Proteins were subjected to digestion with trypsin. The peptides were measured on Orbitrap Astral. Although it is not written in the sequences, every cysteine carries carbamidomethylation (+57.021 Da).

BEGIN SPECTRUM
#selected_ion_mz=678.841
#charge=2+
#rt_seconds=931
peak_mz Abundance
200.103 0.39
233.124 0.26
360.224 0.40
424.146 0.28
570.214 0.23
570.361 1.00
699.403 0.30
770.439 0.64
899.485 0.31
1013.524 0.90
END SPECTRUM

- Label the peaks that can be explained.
  360.22 → y3 +NVK
570.36 → y5 +PI
699.40 → y6 +E
770.44 → y7 +A
899.49 → y8 +E
1013.52 → y9 +N
570.21 → b6-NH3
200.10 → AQ internal

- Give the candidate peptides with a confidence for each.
  GSAQNEAEPINVK
Posterior probability: 99%
Close rivals: nothing close

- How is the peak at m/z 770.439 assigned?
  m/z 770.439 is identified as y7, representing the last 7 residues (AEPINVK), charge 1+.

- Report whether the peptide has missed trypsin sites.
  There are none.

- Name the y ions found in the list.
  y3, y5, y6, y7, y8 and y9.